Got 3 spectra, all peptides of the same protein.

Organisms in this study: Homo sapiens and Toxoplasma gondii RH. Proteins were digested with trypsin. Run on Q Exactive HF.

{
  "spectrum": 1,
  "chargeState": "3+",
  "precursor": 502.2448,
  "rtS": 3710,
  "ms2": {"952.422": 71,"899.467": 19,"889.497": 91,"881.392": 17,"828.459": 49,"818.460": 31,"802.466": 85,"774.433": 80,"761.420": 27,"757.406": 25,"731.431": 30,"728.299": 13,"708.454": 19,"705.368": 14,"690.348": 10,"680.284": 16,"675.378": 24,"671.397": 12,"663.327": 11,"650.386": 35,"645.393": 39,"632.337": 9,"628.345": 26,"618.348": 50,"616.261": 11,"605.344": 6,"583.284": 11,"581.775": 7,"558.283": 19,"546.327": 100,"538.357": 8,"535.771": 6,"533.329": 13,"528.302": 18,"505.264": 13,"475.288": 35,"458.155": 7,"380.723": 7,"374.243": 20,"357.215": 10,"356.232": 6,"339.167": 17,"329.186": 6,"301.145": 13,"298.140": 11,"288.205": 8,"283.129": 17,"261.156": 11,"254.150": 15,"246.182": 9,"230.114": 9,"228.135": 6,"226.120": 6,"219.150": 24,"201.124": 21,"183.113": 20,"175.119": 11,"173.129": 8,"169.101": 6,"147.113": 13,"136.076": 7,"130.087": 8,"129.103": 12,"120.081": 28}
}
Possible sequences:
#1 DSEGNLDEVATQVK (high, 99%)
Peak assignments: 129.103 -> y1-H2O; 130.087 -> y1-NH3; 147.113 -> y1; 246.182 -> y2; 356.232 -> y3-H2O; 357.215 -> y3-NH3; 374.243 -> y3; 475.288 -> y4; 546.327 -> y5; 616.261 -> b6; 645.393 -> y6; 757.406 -> y7-NH3; 774.433 -> y7

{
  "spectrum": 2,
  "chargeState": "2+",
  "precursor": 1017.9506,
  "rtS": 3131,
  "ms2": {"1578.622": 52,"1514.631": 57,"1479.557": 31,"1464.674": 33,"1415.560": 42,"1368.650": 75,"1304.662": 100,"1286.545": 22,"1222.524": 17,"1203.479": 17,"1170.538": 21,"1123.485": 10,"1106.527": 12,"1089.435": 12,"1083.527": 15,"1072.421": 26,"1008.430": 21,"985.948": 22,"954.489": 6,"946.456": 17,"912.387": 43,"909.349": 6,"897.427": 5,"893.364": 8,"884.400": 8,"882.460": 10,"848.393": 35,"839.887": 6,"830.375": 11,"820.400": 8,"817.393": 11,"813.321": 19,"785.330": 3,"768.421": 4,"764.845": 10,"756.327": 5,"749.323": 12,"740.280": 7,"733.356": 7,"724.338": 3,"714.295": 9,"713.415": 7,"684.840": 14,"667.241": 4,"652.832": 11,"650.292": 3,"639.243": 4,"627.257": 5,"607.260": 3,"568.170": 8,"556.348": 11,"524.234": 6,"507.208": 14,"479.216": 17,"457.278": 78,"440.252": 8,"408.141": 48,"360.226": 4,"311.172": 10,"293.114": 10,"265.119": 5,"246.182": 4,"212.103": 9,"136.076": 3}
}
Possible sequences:
#1 YEDVC(+57.02)PTSHNM(+15.99)EVPNVK (high, 99%)
Peak assignments: 136.076 -> immonium Y; 212.103 -> internal PN; 246.182 -> y2; 265.119 -> a2; 293.114 -> b2; 311.172 -> internal VPN; 360.226 -> y3; 408.141 -> b3; 440.252 -> y4-NH3; 457.278 -> y4; 479.216 -> a4; 507.208 -> b4; 556.348 -> y5; 639.243 -> a5; 652.832 -> y12-CH4SO++; 667.241 -> b5; 684.840 -> y12++; 740.280 -> b12++; 756.327 -> y13-NH3++; 764.845 -> y13++; 768.421 -> y7-CH4SO; 946.456 -> y8; 985.948 -> precursor-CH4SO++; 1083.527 -> y9; 1089.435 -> b9; 1203.479 -> b10; 1304.662 -> y12-CH4SO; 1368.650 -> y12; 1415.560 -> b12-CH4SO; 1479.557 -> b12; 1514.631 -> b13-CH4SO; 1578.622 -> b13

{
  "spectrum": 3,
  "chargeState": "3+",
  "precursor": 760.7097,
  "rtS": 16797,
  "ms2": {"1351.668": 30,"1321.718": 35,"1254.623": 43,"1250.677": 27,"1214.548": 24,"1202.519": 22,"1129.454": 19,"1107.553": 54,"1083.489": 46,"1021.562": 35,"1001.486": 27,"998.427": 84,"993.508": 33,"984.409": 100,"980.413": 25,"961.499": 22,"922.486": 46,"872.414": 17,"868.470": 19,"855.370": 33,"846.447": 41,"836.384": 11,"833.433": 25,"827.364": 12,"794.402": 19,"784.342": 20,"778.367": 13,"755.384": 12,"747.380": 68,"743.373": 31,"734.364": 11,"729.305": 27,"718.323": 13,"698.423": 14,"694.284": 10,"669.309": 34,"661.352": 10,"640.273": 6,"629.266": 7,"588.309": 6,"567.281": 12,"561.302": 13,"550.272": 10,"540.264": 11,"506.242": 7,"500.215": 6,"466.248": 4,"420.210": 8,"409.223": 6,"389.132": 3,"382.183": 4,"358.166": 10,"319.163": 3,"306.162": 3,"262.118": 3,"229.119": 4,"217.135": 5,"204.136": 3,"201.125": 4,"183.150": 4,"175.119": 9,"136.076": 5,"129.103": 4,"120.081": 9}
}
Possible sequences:
#1 DSEGNLDEVATQVKNLFTDGK (high, 99%)
Peak assignments: 120.081 -> immonium F; 129.103 -> y1-H2O; 204.136 -> y2; 319.163 -> y3; 389.132 -> b4; 420.210 -> y4; 567.281 -> y5; 661.352 -> y12++; 794.402 -> y7; 922.486 -> y8; 1021.562 -> y9; 1250.677 -> y11; 1321.718 -> y12

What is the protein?
Eukaryotic translation initiation factor 5A (BN1205_000540, A0A0F7V824, Toxoplasma gondii).

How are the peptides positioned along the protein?
YEDVCPTSHNMEVPNVK (71-87), DSEGNLDEVATQVK (120-133), DSEGNLDEVATQVKNLFTDGK (120-140).

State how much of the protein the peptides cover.
The protein has 161 residues and they cover 38 of them (24%).